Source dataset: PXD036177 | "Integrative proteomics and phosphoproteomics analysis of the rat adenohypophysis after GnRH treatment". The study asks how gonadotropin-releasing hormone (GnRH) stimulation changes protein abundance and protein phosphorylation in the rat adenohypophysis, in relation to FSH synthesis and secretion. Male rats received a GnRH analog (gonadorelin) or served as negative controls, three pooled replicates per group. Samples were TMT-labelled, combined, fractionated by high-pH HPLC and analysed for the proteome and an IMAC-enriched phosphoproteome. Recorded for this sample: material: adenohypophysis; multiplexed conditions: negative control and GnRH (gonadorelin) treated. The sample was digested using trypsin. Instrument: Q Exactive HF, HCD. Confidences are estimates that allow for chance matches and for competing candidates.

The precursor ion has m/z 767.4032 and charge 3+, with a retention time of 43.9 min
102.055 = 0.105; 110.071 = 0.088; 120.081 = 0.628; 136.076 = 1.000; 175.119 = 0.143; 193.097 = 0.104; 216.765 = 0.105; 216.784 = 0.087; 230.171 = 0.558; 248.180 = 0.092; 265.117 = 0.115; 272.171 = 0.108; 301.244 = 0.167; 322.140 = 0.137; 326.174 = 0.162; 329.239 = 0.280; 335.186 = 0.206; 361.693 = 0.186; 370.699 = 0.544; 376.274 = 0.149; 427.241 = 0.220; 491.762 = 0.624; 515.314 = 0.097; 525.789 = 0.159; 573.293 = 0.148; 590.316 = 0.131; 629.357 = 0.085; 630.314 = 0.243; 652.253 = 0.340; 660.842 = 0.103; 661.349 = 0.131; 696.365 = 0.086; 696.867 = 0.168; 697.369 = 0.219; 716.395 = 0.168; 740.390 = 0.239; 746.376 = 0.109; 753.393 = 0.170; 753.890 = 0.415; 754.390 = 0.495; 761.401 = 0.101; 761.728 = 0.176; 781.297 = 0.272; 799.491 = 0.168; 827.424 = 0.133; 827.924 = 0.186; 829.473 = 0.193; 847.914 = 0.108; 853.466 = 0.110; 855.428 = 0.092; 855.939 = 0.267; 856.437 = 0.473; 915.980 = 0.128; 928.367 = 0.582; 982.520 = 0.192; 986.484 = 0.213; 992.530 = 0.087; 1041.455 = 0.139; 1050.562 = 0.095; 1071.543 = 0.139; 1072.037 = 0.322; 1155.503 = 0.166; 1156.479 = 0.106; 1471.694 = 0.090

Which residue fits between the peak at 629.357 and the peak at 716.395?
Between the peaks lies a gap of 87.038, matching serine (S), for which the residue mass is 87.032.

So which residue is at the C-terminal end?
Arginine, R.

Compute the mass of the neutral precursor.
That works out to 2299.188 Da: (m/z − 1.00728) × 3.

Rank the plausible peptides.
{"[+229.1629]-VWNSIYEENC[+57.0215]FK[+229.1629]PR": "high, 99%"}

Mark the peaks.
102.055 -> E immonium; 120.081 -> F immonium; 136.076 -> Y immonium; 175.119 -> y1; 230.171 -> cleaved tag; 272.171 -> y2; 301.244 -> a1; 329.239 -> b1; 515.314 -> b2; 525.789 -> y6^2; 590.316 -> y7^2; 629.357 -> b3; 716.395 -> b4; 761.401 -> parent-18^3; 761.728 -> parent-17^3; 827.424 -> y11-18^2; 827.924 -> y11-17^2; 829.473 -> b5; 986.484 -> y13^2; 992.530 -> b6; 1050.562 -> y6; 1471.694 -> y9
Further peaks fit a co-eluting peptide: [+229.1629]-THNSALEYNIFEGMEC[+57.0215]R (3+, m/z 767.36): 652.253 -> y5; 740.390 -> b5; 781.297 -> y6; 853.466 -> b6; 928.367 -> y7; 982.520 -> b7